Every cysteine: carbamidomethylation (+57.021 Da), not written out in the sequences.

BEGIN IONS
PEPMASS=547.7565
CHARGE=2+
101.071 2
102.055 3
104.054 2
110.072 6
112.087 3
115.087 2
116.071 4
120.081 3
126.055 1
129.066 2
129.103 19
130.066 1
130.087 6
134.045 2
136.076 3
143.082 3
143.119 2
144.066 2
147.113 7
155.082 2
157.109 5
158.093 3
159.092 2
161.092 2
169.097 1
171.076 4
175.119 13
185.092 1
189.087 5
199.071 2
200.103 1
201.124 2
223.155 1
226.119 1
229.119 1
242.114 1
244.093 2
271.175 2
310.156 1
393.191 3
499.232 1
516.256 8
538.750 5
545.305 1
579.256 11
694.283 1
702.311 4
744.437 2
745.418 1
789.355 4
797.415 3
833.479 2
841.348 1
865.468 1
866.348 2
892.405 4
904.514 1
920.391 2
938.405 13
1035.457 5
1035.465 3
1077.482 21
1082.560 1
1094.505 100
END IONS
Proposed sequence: RPFDGESMR (99%)
Modified residues: none
Calculated monoisotopic mass: 1093.4975 Da
Precursor error: +0.9 ppm
Share of listed intensity explained: 57%
Bonds covered: 7 of 8
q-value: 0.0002
Order not shown by the fragments: G5-E6
Identified fragments: immonium E (102.055), immonium M (104.054), immonium R-NH3 (112.087), immonium F (120.081), y1-H2O (157.109), y1-NH3 (158.093), y1 (175.119), y3 (393.191), b4-NH3 (499.232), b4 (516.256), p-H2O^2 (538.750), y5 (579.256), y6 (694.283), b6 (702.311), b7 (789.355), y7 (841.348), b8 (920.391), y8 (938.405), p (1094.505)

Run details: Species: Trypanosoma brucei. BioID streptavidin enrichment; short SDS-PAGE single band, reduction, alkylation, in-gel trypsin digest; nanoLC C18 108 min gradient on Q Exactive, positive mode, top-12 data-dependent HCD. The sample: material: cells; time: bloodstream form. The proteins were cleaved with trypsin. The experiment used Q Exactive as its mass spectrometer. Processing: isotope clusters collapsed and converted to charge 1; other peaks left as measured.